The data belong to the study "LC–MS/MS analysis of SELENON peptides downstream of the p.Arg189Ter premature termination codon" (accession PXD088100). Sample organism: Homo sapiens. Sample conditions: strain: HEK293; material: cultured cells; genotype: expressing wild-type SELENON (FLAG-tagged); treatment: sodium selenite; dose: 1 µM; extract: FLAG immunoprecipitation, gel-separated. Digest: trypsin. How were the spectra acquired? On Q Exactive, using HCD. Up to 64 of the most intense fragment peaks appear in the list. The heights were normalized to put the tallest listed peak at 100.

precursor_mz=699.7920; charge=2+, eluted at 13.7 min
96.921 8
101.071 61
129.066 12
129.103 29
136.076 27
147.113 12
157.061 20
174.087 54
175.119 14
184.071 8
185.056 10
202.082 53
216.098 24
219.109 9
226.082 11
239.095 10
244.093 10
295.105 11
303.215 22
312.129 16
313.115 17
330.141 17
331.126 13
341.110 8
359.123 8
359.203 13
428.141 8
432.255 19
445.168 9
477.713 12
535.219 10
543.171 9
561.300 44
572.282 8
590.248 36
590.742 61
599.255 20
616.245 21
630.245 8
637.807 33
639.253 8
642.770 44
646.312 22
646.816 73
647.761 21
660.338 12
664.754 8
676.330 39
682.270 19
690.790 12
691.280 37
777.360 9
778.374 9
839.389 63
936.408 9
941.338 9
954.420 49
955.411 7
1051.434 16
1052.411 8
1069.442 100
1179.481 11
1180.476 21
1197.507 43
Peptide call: NSQDDYDEERK - secure
Modifications: none; Monoisotopic mass: 1397.5695 Da; Matched intensity: 73%; Cleavages seen: 10 of 10; Taxon: Homo sapiens; Order not shown by the fragments: none
Annotation: 101.07 immonium Q | 129.10 y1-H2O | 136.08 immonium Y | 147.11 y1 | 174.09 a2 | 184.07 b2-H2O | 185.06 b2-NH3 | 202.08 b2 | 216.10 internal-SQ | 244.09 internal-QD | 303.22 y2 | 312.13 b3-H2O | 313.12 b3-NH3 | 330.14 b3 | 331.13 internal-SQD | 359.12 internal-QDD | 428.14 b4-NH3 | 432.26 y3 | 445.17 b4 | 477.71 y7++ | 535.22 y8++ | 543.17 b5-NH3 | 561.30 y4 | 590.25 y9-H2O++ | 590.74 y9-NH3++ | 599.26 y9++ | 642.77 y10++ | 676.33 y5 | 690.79 parent-H2O++ | 691.28 parent-NH3++ | 839.39 y6 | 936.41 y7-H2O | 954.42 y7 | 1051.43 y8-H2O | 1052.41 y8-NH3 | 1069.44 y8 | 1179.48 y9-H2O | 1180.48 y9-NH3 | 1197.51 y9